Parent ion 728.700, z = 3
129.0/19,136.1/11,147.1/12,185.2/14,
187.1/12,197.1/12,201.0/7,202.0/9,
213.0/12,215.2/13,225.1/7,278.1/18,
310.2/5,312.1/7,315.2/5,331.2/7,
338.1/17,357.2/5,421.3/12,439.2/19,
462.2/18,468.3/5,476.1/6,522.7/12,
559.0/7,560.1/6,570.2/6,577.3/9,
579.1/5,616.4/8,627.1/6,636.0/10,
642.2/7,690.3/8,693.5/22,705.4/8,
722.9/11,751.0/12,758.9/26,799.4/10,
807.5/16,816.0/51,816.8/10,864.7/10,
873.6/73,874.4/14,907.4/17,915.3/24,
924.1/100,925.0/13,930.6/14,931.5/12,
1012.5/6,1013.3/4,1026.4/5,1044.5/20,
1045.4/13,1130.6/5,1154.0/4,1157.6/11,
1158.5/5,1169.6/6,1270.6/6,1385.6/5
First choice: (-17.03)-QLLTDNMDILHAMKDALMK (firm)
Mods: cyclisation to pyroglutamate on the N-terminus; Elemental formula: C94H158N24O29S3; Theoretical neutral mass: 2183.0789 Da; Intensity explained: 64%; Residues whose order the peaks leave open: Q1-L2, A12-M13, A16-L17
Fragment assignments:
129.0/19 (y1-H2O),136.1/11 (unassigned),147.1/12 (y1),185.2/14 (unassigned),
187.1/12 (unassigned),197.1/12 (a2),201.0/7 (unassigned),202.0/9 (unassigned),
213.0/12 (unassigned),215.2/13 (unassigned),225.1/7 (b2),278.1/18 (y2),
310.2/5 (a3),312.1/7 (unassigned),315.2/5 (unassigned),331.2/7 (unassigned),
338.1/17 (b3),357.2/5 (unassigned),421.3/12 (unassigned),439.2/19 (b4),
462.2/18 (y4),468.3/5 (unassigned),476.1/6 (unassigned),522.7/12 (y9^2+),
559.0/7 (unassigned),560.1/6 (unassigned),570.2/6 (y10-H2O^2+),577.3/9 (y5),
579.1/5 (y10^2+),616.4/8 (y16^3+),627.1/6 (unassigned),636.0/10 (y11^2+),
642.2/7 (unassigned),690.3/8 (unassigned),693.5/22 (y12^2+),705.4/8 (y6),
722.9/11 (p-H2O^3+),751.0/12 (unassigned),758.9/26 (y13^2+),799.4/10 (b7),
807.5/16 (unassigned),816.0/51 (y14^2+),816.8/10 (unassigned),864.7/10 (unassigned),
873.6/73 (y15^2+),874.4/14 (unassigned),907.4/17 (y8),915.3/24 (unassigned),
924.1/100 (y16^2+),925.0/13 (unassigned),930.6/14 (unassigned),931.5/12 (unassigned),
1012.5/6 (unassigned),1013.3/4 (unassigned),1026.4/5 (unassigned),1044.5/20 (y9),
1045.4/13 (y9 isotope),1130.6/5 (unassigned),1154.0/4 (unassigned),1157.6/11 (y10),
1158.5/5 (y10 isotope),1169.6/6 (unassigned),1270.6/6 (y11),1385.6/5 (y12)

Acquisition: Protease used: trypsin. These are HCD spectra acquired on Orbitrap Fusion. Fragments were measured at unit resolution, so match them within 0.5 m/z.